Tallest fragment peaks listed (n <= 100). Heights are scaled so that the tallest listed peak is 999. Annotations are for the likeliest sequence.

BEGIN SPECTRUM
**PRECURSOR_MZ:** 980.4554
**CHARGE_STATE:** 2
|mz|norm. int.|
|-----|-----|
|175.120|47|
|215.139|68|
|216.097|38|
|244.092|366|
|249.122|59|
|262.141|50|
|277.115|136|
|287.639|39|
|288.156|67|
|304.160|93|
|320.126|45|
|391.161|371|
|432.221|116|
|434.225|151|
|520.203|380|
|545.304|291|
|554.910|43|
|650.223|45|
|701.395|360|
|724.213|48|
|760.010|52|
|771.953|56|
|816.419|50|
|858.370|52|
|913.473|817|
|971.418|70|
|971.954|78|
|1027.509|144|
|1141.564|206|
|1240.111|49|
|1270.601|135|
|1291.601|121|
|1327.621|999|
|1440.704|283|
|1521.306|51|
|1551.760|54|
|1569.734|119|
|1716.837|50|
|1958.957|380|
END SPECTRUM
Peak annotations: 175.120 y1, 216.097 a2, 244.092 b2, 304.160 y2, 391.161 b3, 432.221 y3, 520.203 b4, 545.304 y4, 701.395 y6, 816.419 y7, 913.473 y8, 1027.509 y9, 1141.564 y10, 1270.601 y11, 1327.621 y12, 1440.704 y13, 1569.734 y14, 1716.837 y15
Ranking:
- NEFEIGENNPDGVLQER (very strong)
Modifications: none | Theoretical neutral mass: 1958.8970 Da | Precursor error: -0.4 ppm | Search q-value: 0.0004

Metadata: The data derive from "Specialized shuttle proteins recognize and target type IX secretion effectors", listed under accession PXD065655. The sample was taken from Flavobacterium johnsoniae. Sample conditions: strain: CJ1827 (streptomycin-resistant derivative of ATCC 17061); material: cell lysate; medium: Casitone Yeast Extract (CYE); extract: anti-GFP co-immunoprecipitation after DSSO cross-linking. Digestion protease: trypsin. The experiment used Q Exactive Plus as its mass spectrometer. The software merged each recognised isotope cluster into one peak at charge 1.